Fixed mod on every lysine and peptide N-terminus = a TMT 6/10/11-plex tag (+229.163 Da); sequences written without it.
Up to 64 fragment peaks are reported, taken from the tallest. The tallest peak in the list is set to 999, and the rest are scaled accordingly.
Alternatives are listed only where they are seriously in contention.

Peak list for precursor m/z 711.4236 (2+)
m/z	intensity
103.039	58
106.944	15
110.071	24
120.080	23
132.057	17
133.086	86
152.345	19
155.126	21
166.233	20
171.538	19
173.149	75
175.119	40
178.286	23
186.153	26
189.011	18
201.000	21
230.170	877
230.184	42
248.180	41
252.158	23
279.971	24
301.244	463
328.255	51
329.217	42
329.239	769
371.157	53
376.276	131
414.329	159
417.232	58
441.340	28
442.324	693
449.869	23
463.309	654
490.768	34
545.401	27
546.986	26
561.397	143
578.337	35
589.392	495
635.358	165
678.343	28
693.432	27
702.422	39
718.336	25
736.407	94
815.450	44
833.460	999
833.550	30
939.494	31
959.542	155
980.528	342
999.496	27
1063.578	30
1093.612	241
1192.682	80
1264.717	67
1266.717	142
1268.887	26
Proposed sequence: VIFPTGDSK - very high, 99%
Mods: only the fixed ones; Molecular formula: C60[13C]8H110N12[15N]2O18; Mass error: -0.4 ppm; Explained intensity: 83%; Backbone bonds with an ion: 8 of 8; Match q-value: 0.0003; Protein: DNA-directed RNA polymerase subunit (POLR2A, A0A8C0NBD0); Location: 968-976; Species: Canis lupus; Measured neutral mass: 1420.833 Da; Order not fixed by the main ion series: none
Explained peaks: {"833.460": "y6", "230.170": "cleaved tag", "329.239": "b1", "442.324": "b2", "463.309": "y2", "589.392": "b3", "301.244": "a1", "980.528": "y7", "1093.612": "y8", "635.358": "y4", "414.329": "a2", "959.542": "b7", "561.397": "a3", "376.276": "y1", "736.407": "y5", "417.232": "y6 2+", "371.157": "internal PTGD", "815.450": "y6-H2O", "702.422": "precursor-H2O 2+", "578.337": "y3", "490.768": "y7 2+", "120.080": "imm F"}

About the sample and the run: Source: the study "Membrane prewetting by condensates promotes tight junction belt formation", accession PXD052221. Sample organism: Canis lupus familiaris. APEX2 biotin-phenol labelling, SP3 digestion with trypsin, TMT10plex labelling, high-pH fractionation into 6 fractions, nanoLC on Orbitrap Fusion Lumos, data-dependent acquisition. The sample: strain: MDCK-II. enzyme=trypsin. Measured on Orbitrap Fusion Lumos.